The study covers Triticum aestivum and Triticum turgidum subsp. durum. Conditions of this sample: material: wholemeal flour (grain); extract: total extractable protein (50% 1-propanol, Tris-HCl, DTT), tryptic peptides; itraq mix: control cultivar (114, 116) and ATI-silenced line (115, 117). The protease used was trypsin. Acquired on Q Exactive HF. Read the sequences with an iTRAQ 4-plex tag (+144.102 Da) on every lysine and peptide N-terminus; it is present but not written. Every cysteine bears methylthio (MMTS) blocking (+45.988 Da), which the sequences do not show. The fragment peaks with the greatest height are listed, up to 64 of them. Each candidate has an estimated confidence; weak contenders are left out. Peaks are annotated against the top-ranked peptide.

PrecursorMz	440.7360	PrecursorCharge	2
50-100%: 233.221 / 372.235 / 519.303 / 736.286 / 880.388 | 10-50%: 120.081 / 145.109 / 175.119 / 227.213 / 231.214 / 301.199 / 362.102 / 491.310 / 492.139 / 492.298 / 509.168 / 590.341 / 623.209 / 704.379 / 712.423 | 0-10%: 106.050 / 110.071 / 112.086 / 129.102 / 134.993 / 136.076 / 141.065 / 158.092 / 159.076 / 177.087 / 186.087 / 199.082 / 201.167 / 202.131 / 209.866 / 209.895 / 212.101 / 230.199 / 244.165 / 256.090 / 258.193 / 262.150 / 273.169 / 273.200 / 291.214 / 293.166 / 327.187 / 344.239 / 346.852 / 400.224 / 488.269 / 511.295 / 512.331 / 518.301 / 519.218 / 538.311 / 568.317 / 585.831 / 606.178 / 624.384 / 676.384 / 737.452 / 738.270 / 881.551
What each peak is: y1 = 106.050; y2 = 177.087; b1 = 202.131; b2 = 301.199; b3 = 372.235; b4 = 519.303; b5 = 590.341; b6 = 704.379; y2-H2O = 159.076; a2 = 273.200; a3 = 344.239; a4 = 491.310; a6 = 676.384; Imm-F = 120.081; intact tag = 145.109
Candidate: GVAFANAS (confidence 0.99)
Modifications: only the fixed ones | Calculated monoisotopic mass: 879.4572 Da | Error: +0.3 ppm | Explained intensity: 34% | Neutral mass: 879.457 Da